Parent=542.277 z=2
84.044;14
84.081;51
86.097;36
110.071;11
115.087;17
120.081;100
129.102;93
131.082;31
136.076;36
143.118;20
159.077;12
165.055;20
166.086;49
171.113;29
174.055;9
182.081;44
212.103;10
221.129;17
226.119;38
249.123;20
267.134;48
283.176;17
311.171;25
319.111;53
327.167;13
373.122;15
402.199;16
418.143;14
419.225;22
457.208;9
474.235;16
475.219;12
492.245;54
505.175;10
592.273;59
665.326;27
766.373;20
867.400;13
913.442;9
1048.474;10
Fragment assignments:
166.09: y1
665.33: y6
766.37: y7
913.44: y8
171.11: b2
419.23: b4
143.12: a2
84.04: imm. E-H2O
84.08: imm. K-NH3
120.08: imm. F
Top candidate: VAFTGAKENF - 90%
Chemical formula: C50H74N12O15
Share of listed intensity explained: 30%
Backbone bonds with an ion: 4 of 9
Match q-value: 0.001
From protein: Thymidylate kinase (DTYMK, P23919)
Taxon: Homo sapiens

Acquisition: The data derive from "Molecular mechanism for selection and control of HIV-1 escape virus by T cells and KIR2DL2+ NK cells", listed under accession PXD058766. Species in the dataset: Homo sapiens and Human immunodeficiency virus 1. Sample conditions: strain: CD4.221-C*12:02; material: B lymphoblastoid cells; treatment: HIV-1 NL4-3 PolV472A infection; genotype: virus Pol V472A mutant; time: 3 days post infection; extract: HLA class I peptides (W6/32 immunoprecipitation); fraction: even fraction pool. Enzyme: none (no digestion step). Data acquired on Q Exactive HF.